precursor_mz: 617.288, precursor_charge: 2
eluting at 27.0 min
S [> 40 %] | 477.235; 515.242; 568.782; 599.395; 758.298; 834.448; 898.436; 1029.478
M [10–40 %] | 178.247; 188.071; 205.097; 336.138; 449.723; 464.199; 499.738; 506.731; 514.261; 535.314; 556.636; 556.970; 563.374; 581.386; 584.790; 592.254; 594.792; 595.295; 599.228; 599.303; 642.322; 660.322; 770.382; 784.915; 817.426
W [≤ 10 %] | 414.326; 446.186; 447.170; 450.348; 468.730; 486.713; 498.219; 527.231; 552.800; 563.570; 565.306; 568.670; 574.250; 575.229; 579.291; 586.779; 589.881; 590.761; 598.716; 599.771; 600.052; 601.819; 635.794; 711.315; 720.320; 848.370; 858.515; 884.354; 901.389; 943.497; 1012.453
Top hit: KEQQQQQMW
Posterior probability: 99%
Mods: none
Calculated mass: 1232.5608 Da
Cleavages seen: 6 of 8
Protein match: ELL-associated factor 2 (EAF2, Q96CJ1)
Order taken from the database: K1-Q3
Fragment matches:
1029.478 → b8
898.436 → b7
515.242 → b8^2
770.382 → b6
336.138 → y2
592.254 → y4
205.097 → y1
642.322 → b5
449.723 → b7^2
506.731 → b8-NH3^2
464.199 → y3
514.261 → b4
1012.453 → b8-NH3
720.320 → y5
446.186 → y3-H2O
575.229 → y4-NH3
447.170 → y3-NH3
848.370 → y6

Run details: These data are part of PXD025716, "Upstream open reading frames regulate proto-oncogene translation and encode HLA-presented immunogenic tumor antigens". This one is from Homo sapiens. The sample: material: CD34-enriched hematopoietic progenitor cells from mobilized blood; clinical group: benign (no hematological malignancy); extract: HLA class I peptides (W6/32 immunoaffinity); method: nano-LC-MS/MS, Orbitrap Fusion Lumos, CID, positive. No protease digestion was performed before the peptides were measured. Precursors were fragmented using CID.